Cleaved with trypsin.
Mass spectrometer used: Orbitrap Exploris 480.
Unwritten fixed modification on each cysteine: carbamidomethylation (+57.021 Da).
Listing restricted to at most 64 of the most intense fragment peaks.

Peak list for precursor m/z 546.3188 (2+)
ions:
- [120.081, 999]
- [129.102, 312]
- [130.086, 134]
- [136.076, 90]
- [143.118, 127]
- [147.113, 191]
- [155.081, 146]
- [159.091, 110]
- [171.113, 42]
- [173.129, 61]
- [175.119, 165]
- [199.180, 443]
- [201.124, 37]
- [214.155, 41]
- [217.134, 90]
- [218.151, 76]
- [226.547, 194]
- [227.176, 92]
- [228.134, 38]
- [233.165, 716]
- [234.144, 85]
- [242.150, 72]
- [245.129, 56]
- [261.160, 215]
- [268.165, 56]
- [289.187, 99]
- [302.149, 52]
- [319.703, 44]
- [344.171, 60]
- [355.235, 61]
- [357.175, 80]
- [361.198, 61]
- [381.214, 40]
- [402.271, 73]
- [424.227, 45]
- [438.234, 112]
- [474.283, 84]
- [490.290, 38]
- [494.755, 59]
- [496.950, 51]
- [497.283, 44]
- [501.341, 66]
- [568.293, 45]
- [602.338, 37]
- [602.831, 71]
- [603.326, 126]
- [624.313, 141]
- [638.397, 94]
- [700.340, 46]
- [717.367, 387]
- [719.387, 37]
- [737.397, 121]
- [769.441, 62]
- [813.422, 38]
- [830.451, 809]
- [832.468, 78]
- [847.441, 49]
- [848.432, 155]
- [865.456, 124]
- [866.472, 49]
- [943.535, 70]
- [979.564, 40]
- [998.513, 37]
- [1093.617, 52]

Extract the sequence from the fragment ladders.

Precursor: m/z 546.3188; charge: 2+; neutral mass: 1090.623 Da.

Beginning at water plus a proton (19.018), read the y ions from the C-terminus:
y1 147.113: +128.095 = K
y2 234.144: +87.031 = S
y3 381.214: +147.070 = F
y4 438.234: +57.020 = G
y5 624.313: +186.079 = W
y6 737.397: +113.084 = L/I
y7 865.456: +128.059 = Q
MH+ - last y ion: 226.17 = a gap consistent with L/I + L/I

Start at 1.007 (a proton) and follow the b series from the N-terminus:
b2 227.176: +226.169 = a gap consistent with L/I + L/I
b3 355.235: +128.059 = Q

Result: [226.169 Da]QLWGFSK, incomplete where a mass is shown. L stands for leucine or isoleucine, which have the same mass.

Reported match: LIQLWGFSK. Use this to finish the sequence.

- LI: calculated 226.168, observed 226.169
The peptide's calculated mass is 1090.618 Da.

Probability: 0.90
Assigned peaks:
| m/z | ion |
|---|---|
| 120.081 | immonium F |
| 199.180 | a2 |
| 129.102 | y1-H2O |
| 147.113 | y1 |
| 848.432 | y7-NH3 |
| 624.313 | y5 |
| 130.086 | y1-NH3 |
| 865.456 | y7 |
| 737.397 | y6 |
| 438.234 | y4 |
| 159.091 | immonium W |
| 227.176 | b2 |
| 234.144 | y2 |
| 355.235 | b3 |
| 847.441 | y7-H2O |
| 424.227 | y7-H2O++ |
| 381.214 | y3 |
| 719.387 | y6-H2O |